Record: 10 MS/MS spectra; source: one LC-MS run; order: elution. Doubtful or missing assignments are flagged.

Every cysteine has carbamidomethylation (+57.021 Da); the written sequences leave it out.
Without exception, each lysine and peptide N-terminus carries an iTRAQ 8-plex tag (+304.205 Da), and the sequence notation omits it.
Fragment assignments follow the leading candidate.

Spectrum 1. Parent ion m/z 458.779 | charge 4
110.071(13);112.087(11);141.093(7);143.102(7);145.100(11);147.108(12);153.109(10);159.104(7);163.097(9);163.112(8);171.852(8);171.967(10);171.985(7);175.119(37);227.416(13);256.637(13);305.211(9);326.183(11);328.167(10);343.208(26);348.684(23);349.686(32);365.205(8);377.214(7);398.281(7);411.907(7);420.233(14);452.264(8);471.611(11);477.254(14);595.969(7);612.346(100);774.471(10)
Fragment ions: nothing assigned
Interpretation: no peptide assigned
Neutral mass: 1831.087 Da

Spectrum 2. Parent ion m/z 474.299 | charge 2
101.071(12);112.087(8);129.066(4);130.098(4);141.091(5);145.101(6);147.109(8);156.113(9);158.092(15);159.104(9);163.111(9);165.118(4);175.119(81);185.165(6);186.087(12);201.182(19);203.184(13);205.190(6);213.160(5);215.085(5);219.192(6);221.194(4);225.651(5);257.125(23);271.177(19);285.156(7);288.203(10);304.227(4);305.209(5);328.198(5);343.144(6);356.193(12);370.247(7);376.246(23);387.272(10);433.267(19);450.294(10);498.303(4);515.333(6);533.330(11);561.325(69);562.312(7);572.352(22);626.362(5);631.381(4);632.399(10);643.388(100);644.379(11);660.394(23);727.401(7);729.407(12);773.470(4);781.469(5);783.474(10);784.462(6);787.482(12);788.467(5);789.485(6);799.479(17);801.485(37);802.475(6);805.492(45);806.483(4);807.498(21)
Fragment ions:
175.119: y1+ +R
288.203: y2+ +L
387.272: y3+ +V
515.333: y5+ +GA
572.352: y6+ +G
376.246: b1+ +A
433.267: b2+ +G
561.325: b4+ +GA
660.394: b5+ +V
773.470: b6+ +L
158.092: y1-NH3+
271.177: y2-NH3+
370.247: y3-NH3+
498.303: y5-NH3+
533.330: a4+
632.399: a5+
186.087: GGA internal
285.156: GGAV internal
112.087: imm(R-NH3)
305.209: whole tag
Interpretation: AGGAVLR
ID confidence: 35%
Neutral mass: 946.583 Da

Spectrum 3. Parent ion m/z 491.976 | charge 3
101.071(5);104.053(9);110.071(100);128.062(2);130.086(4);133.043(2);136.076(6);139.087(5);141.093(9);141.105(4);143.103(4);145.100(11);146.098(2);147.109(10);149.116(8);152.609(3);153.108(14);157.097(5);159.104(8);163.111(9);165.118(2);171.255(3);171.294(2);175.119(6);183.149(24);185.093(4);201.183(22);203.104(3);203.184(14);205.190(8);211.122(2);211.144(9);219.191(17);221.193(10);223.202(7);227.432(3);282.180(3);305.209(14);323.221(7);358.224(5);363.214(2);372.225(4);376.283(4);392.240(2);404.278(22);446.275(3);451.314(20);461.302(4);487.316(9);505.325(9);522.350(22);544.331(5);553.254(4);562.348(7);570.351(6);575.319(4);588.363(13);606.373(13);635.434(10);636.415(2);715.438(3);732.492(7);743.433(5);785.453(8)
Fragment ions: nothing assigned
Interpretation: unassigned
Neutral mass: 1472.906 Da

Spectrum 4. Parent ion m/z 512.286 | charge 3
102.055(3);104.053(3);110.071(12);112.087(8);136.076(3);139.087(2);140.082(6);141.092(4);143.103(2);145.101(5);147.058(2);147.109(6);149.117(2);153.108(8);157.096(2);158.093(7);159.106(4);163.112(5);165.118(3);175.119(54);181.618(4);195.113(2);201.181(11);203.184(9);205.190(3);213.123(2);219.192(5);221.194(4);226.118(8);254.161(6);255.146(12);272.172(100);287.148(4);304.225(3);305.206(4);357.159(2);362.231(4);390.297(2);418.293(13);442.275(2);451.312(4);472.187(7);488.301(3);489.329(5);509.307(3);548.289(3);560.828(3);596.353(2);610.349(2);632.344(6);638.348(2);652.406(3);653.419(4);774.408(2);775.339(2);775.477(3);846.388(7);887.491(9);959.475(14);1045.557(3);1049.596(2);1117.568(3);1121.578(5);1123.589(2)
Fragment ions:
175.119: y1+ +R
272.172: y2+ +P
1117.568: y9+
418.293: b1+ +L
489.329: b2+ +A
509.307: b6++
632.344: b8++ +MD
158.093: y1-NH3+
254.161: y2-H2O+
255.146: y2-NH3+
775.477: b4-NH3+
390.297: a1+
226.118: PQ internal
357.159: PQM internal
472.187: PQMD internal
104.053: imm(M)
112.087: imm(R-NH3)
Interpretation: LAFRPQMDPR
ID confidence: 50%
Neutral mass: 1533.836 Da

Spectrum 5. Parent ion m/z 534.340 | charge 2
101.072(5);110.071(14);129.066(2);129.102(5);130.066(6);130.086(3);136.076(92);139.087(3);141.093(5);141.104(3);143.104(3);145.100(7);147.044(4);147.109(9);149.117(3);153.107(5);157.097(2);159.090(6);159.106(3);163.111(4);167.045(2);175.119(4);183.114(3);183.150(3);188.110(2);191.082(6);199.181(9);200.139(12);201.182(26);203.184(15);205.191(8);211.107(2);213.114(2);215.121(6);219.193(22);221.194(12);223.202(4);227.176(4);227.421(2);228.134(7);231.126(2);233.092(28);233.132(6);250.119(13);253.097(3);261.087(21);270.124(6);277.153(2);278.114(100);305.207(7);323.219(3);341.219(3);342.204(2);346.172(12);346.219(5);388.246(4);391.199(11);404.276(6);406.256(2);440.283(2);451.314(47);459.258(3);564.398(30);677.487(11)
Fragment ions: nothing assigned
Interpretation: no peptide assigned
Neutral mass: 1066.665 Da

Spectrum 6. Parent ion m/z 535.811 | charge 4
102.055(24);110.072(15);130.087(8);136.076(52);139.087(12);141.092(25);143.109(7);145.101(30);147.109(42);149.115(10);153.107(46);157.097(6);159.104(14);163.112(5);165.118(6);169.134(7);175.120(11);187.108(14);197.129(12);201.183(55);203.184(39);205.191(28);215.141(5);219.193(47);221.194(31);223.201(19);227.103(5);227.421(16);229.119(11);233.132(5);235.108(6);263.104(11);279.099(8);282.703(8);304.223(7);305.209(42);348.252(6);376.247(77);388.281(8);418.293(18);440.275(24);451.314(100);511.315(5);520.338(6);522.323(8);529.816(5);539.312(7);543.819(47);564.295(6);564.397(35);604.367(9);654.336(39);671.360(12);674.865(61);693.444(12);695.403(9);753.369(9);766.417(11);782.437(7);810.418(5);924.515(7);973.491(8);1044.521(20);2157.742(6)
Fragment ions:
451.314: y1+ +K
564.397: y2+ +I
282.703: y2++
693.444: y3+ +E
376.247: b1+ +A
539.312: b2+ +Y
654.336: b3+ +D
543.819: b4++ +K
674.865: b6++ +FD
348.252: a1+
511.315: a2+
810.418: DKFD internal
102.055: imm(E)
136.076: imm(Y)
305.209: whole tag
Interpretation: AYDKFDVEIK
ID confidence: 95%
Theoretical neutral mass: 2139.2344 Da
Share of listed intensity explained: 41%
Neutral mass: 2139.215 Da
Order not shown by the fragments: F5-D6

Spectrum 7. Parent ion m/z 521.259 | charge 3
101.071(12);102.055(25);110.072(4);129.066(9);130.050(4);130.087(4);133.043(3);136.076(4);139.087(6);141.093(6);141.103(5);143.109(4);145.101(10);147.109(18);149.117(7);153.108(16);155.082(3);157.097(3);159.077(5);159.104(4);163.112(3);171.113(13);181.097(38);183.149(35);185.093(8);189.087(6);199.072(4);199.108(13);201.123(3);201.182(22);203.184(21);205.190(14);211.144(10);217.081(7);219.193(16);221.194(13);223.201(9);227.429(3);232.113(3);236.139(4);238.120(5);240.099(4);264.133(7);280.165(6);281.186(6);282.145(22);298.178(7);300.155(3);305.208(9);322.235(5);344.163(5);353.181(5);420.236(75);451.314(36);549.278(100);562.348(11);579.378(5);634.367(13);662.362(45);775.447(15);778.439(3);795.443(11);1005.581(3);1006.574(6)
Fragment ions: nothing assigned
Interpretation: unassigned
Neutral mass: 1560.755 Da

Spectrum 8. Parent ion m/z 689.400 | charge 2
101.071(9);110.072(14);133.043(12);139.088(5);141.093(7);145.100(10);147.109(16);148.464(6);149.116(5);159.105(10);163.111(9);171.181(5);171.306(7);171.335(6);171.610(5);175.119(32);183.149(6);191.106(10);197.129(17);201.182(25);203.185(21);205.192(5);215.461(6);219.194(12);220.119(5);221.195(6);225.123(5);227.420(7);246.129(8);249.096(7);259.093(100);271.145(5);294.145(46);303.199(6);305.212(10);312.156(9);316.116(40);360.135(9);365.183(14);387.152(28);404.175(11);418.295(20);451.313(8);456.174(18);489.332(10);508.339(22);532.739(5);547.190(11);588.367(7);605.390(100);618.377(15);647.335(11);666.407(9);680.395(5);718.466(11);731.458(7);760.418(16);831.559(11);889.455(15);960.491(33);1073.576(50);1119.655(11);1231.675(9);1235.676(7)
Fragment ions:
175.119: y1+ +R
647.335: y5+
760.418: y6+ +L
889.455: y7+ +E
960.491: y8+ +A
418.295: b1+ +L
489.332: b2+ +A
618.377: b3+ +E
731.458: b4+ +L
1073.576: b7-NH3+
680.395: precursor-H2O++
360.135: CQA internal
101.071: imm(Q)
133.043: imm(C(cam))
305.212: whole tag
Interpretation: LAELCQALR
ID confidence: 45%
Neutral mass: 1376.785 Da

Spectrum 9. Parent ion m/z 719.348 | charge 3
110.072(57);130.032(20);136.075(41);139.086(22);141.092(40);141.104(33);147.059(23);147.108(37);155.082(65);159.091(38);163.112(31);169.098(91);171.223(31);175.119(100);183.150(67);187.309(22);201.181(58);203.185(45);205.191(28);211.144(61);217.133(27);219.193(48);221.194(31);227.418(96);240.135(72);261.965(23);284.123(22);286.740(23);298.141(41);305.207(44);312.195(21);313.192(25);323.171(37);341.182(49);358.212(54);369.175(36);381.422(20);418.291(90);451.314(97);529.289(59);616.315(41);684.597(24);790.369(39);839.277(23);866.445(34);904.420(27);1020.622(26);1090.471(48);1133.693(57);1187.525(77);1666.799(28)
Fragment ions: nothing assigned
Interpretation: none found
Neutral mass: 2155.022 Da

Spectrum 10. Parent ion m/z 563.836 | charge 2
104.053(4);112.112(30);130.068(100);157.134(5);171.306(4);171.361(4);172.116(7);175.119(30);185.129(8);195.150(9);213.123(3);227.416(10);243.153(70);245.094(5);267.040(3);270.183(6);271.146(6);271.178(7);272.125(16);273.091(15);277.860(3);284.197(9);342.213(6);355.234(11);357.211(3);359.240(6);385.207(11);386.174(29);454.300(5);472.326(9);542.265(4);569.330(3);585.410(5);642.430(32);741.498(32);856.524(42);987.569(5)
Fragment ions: nothing assigned
Interpretation: none found
Neutral mass: 1125.657 Da

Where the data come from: In terms of species, the sample is from Capra hircus. Conditions of this sample: strain: Anhui white goat; material: ovary; itraq mix: prepubertal and pubertal ovaries. Digest: trypsin. Data acquired on Q Exactive HF.